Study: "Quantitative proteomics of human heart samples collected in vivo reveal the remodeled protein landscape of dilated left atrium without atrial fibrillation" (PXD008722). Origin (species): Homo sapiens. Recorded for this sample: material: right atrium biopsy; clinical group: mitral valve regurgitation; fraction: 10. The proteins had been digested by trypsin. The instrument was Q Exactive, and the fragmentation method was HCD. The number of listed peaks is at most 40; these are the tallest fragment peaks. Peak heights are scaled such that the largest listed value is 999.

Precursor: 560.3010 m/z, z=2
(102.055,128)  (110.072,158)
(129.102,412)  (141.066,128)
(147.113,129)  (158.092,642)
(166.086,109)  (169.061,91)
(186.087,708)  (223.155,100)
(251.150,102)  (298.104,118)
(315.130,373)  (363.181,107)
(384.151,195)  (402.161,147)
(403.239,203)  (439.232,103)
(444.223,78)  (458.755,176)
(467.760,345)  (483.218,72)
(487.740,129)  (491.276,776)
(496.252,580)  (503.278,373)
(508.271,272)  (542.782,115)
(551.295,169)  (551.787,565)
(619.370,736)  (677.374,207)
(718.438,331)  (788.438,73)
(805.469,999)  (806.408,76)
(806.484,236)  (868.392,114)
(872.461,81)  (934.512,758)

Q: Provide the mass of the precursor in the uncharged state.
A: The value is 1118.587 Da, the product of (m/z − 1.00728) and 2.

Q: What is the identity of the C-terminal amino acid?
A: Lysine, K.

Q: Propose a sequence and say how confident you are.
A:
1. NAESVKGMRK | secure, 99%

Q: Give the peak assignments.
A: 805.469 y7, 491.276 y4, 934.512 y8, 619.370 y5, 186.087 b2, 158.092 a2, 551.787 precursor-17^2, 129.102 y1-18, 315.130 b3, 503.278 y9^2, 467.760 y8^2, 718.438 y6, 403.239 y7^2, 384.151 b4-18, 458.755 y8-18^2, 551.295 precursor-18^2, 402.161 b4, 147.113 y1, 102.055 imm. E, 298.104 b3-17, 169.061 b2-17, 788.438 y7-17, 483.218 b5-18

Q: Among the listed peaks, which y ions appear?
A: y1, y4, y5, y6, y7, y8 and y9.

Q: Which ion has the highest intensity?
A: The m/z 805.469 peak is y7, meaning the last 7 residues (SVKGMRK), charge 1+.

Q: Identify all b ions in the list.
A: b2, b3 and b4.

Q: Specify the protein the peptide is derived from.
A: Myosin-6 (MYH6, P13533), residues 1835 to 1844 (shared; other genes: 1).